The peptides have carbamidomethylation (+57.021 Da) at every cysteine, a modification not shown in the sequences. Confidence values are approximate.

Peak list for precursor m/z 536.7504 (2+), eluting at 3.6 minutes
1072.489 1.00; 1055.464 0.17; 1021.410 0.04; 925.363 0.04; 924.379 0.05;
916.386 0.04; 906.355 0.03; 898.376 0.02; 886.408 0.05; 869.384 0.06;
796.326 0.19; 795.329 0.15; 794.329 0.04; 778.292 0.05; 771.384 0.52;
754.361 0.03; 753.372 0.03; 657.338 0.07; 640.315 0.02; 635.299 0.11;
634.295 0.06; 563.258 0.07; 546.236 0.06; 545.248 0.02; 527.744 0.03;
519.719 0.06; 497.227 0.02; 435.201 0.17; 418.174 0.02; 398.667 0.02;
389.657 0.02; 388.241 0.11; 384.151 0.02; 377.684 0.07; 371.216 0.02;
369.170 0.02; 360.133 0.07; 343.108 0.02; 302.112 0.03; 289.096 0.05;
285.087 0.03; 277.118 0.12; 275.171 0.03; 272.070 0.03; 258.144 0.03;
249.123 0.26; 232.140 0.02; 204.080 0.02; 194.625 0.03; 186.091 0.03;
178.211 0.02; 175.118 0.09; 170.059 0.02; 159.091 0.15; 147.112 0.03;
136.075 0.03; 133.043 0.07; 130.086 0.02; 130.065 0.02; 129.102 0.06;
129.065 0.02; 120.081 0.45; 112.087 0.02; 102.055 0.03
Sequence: WDNGPDGRR [98%]
Mods: none; Calculated mass: 1071.4846 Da; Precursor error: +1.5 ppm; Matched intensity: 44%; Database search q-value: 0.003; Observed mass: 1071.486 Da; Order not shown by the fragments: G4-D6, G7-R8
Interpreted peaks: imm(R-NH3) = 112.087; imm(W) = 159.091; y1 = 175.118; b2 = 302.112; y3-NH3 = 371.216; y7-NH3 2+ = 377.684; int(DNGP) = 384.151; y3 = 388.241; precursor-H2O 2+ = 527.744; y6-NH3 = 640.315; y6 = 657.338; y7-H2O = 753.372; y7-NH3 = 754.361; y7 = 771.384; y8-NH3 = 869.384; y8 = 886.408; b8 = 898.376; precursor = 1072.489
Likely interfering peptide: FECAQCQK (2+, m/z 535.72): y1 = 147.112; y2 = 275.171; b2 = 277.118; y3 = 435.201; y4 = 563.258; y5 = 634.295; y6 = 794.329

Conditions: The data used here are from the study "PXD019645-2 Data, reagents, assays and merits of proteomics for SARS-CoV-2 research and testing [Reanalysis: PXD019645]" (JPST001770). The peptides result from digestion with trypsin. Instrument | Orbitrap Fusion Lumos.